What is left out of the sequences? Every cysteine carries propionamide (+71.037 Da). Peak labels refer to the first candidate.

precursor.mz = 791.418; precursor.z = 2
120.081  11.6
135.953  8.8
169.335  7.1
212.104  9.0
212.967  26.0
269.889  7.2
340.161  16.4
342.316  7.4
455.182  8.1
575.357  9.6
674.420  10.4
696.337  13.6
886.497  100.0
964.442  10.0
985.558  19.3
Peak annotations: {"575.357": "y(5)", "674.420": "y(6)", "886.497": "y(8)", "985.558": "y(9)", "696.337": "b(7)", "212.104": "internal-PN", "340.161": "internal-PNQ"}
Shortlist:
- AADPNQVPDVISSIR - probable
Modifications: none
Elemental formula: C67H112N20O24
Theoretical neutral mass: 1580.8158 Da
Bonds covered: 4 of 14
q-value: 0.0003
From protein: TBC1 domain family member 4 (TBC1D4, E1BPA1)
Position in protein: 161-175
Taxon: Bos taurus
Neutral mass: 1580.821 Da
Order taken from the database: A1-Q6, P8-D9, I11-R15

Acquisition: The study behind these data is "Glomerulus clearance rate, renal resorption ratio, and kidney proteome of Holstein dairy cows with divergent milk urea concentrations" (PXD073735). The sample material stems from Bos taurus. The sample: strain: German Holstein; material: kidney cortex and medulla; medium: total mixed ration, 15% crude protein. Protease used: trypsin. Instrument = Q Exactive HF.